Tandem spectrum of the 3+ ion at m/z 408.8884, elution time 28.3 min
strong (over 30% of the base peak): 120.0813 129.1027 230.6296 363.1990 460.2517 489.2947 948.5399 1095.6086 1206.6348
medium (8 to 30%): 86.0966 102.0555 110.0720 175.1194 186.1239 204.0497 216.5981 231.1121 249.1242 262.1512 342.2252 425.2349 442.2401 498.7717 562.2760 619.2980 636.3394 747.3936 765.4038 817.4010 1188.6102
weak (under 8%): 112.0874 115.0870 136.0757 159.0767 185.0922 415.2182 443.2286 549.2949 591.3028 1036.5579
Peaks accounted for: 102.0555 (a1), 112.0874 (immonium R-NH3), 120.0813 (immonium F), 175.1194 (y1), 186.1239 (int GK), 230.6296 (y4²⁺), 249.1242 (a2), 262.1512 (y2), 342.2252 (int RGK), 363.1990 (y3), 442.2401 (y4-H2O), 443.2286 (y4-NH3), 460.2517 (y4), 489.2947 (int FRGK), 562.2760 (b4-H2O), 619.2980 (b5-H2O), 747.3936 (b6-H2O), 765.4038 (b6), 948.5399 (y8), 1095.6086 (y9)
Suggested sequence: EFFRGKPTSR (99%)
Modified residues: none; Formula: C55H85N17O15; Calculated monoisotopic mass: 1223.6411 Da; Intensity explained: 66%; Bonds covered: 6 of 9; Protein: Alpha-1,6-mannosylglycoprotein 6-beta-N-acetylglucosaminyltransferase B (MGAT5B, Q3V5L5); Organism: Homo sapiens; Precursor neutral mass: 1223.643 Da

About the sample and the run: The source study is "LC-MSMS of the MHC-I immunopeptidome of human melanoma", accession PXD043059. Sample from Homo sapiens. Recorded for this sample: extract: MHC class I immunoprecipitated peptides. Was there a digestion step? No, the peptides were measured without protease treatment. Data were collected on orbitrap.